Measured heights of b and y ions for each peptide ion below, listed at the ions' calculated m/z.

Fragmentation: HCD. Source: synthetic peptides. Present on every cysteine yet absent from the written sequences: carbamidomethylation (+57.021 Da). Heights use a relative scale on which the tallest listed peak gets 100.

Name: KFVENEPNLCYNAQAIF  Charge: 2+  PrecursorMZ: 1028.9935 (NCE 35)
166.086[21] [y1]
276.171[19] [b2]
279.170[28] [y2]
375.239[38] [b3]
479.735[9] [b8++]
504.282[28] [b4]
536.277[22] [b9++]
616.292[13] [b10++]
618.325[14] [b5]
697.824[4] [b11++]
747.367[100] [b6]
754.846[10] [b12++]
790.364[62] [b13++]
844.420[7] [b7]
889.912[11] [b15++]
958.463[48] [b8]
1071.547[67] [b9]
1213.567[4] [y10]
1231.578[35] [b10]
1394.641[6] [b11]

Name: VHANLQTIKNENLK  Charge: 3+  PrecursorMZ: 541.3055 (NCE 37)
147.113[50] [y1]
237.135[100] [b2]
260.197[17] [y2]
308.172[19] [b3]
373.214[5] [y6++]
374.240[10] [y3]
422.215[23] [b4]
480.280[4] [y8++]
503.282[11] [y4]
535.299[27] [b5]
544.309[4] [y9++]
600.851[6] [y10++]
617.325[54] [y5]
657.872[6] [y11++]
663.357[12] [b6]
693.391[24] [y12++]
745.420[59] [y6]
764.405[6] [b7]
858.504[19] [y7]
959.552[38] [y8]
1087.611[5] [y9]
1200.695[3] [y10]

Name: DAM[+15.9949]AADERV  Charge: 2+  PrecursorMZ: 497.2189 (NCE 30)
118.086[4] [y1]
187.071[19] [b2]
274.187[7] [y2]
334.107[41] [b3]
403.230[44] [y3]
404.187[30] [y7++]
405.144[11] [b4]
518.257[30] [y4]
589.294[62] [y5]
660.331[100] [y6]
807.367[21] [y7]

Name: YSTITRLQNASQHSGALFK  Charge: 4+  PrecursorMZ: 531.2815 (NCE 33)
147.113[82] [y1]
251.103[51] [b2]
294.181[65] [y2]
380.211[38] [y7++]
407.265[5] [y3]
478.302[4] [y4]
487.756[15] [y9++]
519.615[5] [y14+++]
523.275[12] [y10++]
535.324[31] [y5]
553.297[50] [y15+++]
580.296[9] [y11++]
590.992[49] [y16+++]
622.356[81] [y6]
624.674[100] [y17+++]
653.685[94] [y18+++]
759.415[86] [y7]
778.918[4] [y14++]
829.442[35] [y15++]
885.984[18] [y16++]
887.473[21] [y8]
974.505[32] [y9]
1045.542[5] [y10]
1159.585[4] [y11]

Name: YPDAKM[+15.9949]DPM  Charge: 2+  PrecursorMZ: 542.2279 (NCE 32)
150.058[5] [y1]
247.111[100] [y2]
261.123[12] [b2]
362.138[5] [y3]
376.150[6] [b3]
419.176[4] [b7++]
447.187[4] [b4]
460.696[84] [y8++]
467.702[3] [b8++]
509.173[6] [y4]
575.282[4] [b5]
637.268[11] [y5]
708.305[14] [y6]
722.318[3] [b6]
823.332[36] [y7]
837.345[15] [b7]
920.385[19] [y8]

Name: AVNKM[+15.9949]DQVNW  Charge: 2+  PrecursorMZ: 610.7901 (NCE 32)
171.113[59] [b2]
205.097[78] [y1]
285.156[14] [b3]
319.140[100] [y2]
338.160[3] [b6++]
402.189[22] [b7++]
413.251[15] [b4]
418.208[5] [y3]
451.724[7] [b8++]
546.267[2] [y4]
560.286[13] [b5]
675.313[26] [b6]
803.372[67] [b7]
808.329[2] [y6]
902.440[45] [b8]
936.424[11] [y7]
1016.483[34] [b9]
1050.467[21] [y8]

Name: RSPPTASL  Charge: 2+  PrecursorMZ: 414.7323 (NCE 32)
132.102[71] [y1]
219.134[78] [y2]
219.627[2] [b4++]
244.140[24] [b2]
270.150[5] [b5++]
290.171[2] [y3]
341.193[8] [b3]
349.185[2] [b7++]
539.294[63] [b5]
610.331[100] [b6]
697.363[43] [b7]

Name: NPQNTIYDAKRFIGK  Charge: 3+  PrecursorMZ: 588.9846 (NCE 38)
147.113[49] [y1]
204.134[67] [y2]
212.103[11] [b2]
310.698[3] [y5++]
317.218[10] [y3]
340.162[35] [b3]
374.745[6] [y6++]
410.264[98] [y7++]
464.287[9] [y4]
467.777[30] [y8++]
549.309[100] [y9++]
605.851[40] [y10++]
620.388[37] [y5]
651.333[4] [b11++]
656.375[45] [y11++]
713.396[71] [y12++]
748.483[23] [y6]
777.425[20] [y13++]
819.520[43] [y7]
825.952[5] [y14++]
934.547[53] [y8]
1097.610[71] [y9]
1210.694[13] [y10]

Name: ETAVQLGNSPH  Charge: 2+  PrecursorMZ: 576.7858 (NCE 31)
156.077[49] [y1]
231.098[17] [b2]
253.130[58] [y2]
302.135[43] [b3]
340.162[20] [y3]
376.688[8] [y7++]
401.203[15] [b4]
426.222[4] [y8++]
454.204[8] [y4]
511.226[100] [y5]
529.262[6] [b5]
624.310[86] [y6]
642.346[4] [b6]
752.369[54] [y7]
851.437[31] [y8]
922.474[25] [y9]